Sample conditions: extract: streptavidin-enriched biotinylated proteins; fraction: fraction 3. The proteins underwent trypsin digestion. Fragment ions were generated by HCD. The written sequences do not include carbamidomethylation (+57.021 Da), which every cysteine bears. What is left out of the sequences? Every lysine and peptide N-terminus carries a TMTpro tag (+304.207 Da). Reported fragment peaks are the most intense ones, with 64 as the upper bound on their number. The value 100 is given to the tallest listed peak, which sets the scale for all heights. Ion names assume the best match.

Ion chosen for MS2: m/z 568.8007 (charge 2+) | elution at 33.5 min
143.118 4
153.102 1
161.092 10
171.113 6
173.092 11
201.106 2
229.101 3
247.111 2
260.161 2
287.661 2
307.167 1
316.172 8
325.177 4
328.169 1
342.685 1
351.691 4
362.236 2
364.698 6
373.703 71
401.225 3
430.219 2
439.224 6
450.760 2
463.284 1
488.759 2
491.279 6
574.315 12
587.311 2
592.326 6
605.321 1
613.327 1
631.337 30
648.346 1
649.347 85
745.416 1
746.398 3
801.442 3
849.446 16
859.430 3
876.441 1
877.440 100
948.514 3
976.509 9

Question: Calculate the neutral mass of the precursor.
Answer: 1135.587 Da, calculated as (m/z − 1.00728) × 2.

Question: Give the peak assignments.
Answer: 877.44 (b6), 649.35 (b4), 631.34 (b4-H2O), 849.45 (a6), 574.32 (b3-H2O), 161.09 (y2), 976.51 (b7), 171.11 (int VA), 491.28 (b2), 592.33 (b3), 143.12 (int VA-CO), 948.51 (a7), 746.40 (b5), 229.10 (int PM), 859.43 (b6-H2O), 362.24 (b1), 260.16 (y3), 201.11 (int PM-CO), 463.28 (a2), 328.17 (int PMV)

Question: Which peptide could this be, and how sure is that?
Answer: GETGPMVAA 99%

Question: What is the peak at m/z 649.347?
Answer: The annotation at m/z 649.347 is b4, which stands for the first 4 residues (GETG), charge 1+.

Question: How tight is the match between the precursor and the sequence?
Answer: Error 0.0 ppm vs. calculated m/z 568.8007.